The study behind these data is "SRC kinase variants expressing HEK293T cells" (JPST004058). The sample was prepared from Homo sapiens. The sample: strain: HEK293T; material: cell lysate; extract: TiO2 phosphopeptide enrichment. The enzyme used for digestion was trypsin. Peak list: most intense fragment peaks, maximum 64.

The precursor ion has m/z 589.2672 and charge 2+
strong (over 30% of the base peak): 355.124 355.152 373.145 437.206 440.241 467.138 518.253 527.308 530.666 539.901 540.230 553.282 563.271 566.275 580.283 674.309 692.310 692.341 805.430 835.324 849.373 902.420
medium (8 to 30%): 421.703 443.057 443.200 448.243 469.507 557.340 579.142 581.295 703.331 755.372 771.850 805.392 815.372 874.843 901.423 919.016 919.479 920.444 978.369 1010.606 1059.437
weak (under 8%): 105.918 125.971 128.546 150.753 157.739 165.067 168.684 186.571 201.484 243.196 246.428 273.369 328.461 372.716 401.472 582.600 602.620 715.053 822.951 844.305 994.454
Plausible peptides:
1) EENIEDATEK [0.90]
Precursor error: +4.4 ppm | Matched intensity: 24% | Source protein: High mobility group nucleosome-binding domain-containing protein 5 (HMGN5, P82970) | Organism: Homo sapiens | Precursor neutral mass: 1176.520 Da
Labelled peaks:
m/z 448.243: y4
m/z 563.271: y5
m/z 692.310: y6
m/z 805.392: y7
m/z 674.309: y6-18
m/z 901.423: y8-18
m/z 902.420: y8-17
m/z 355.124: b3-18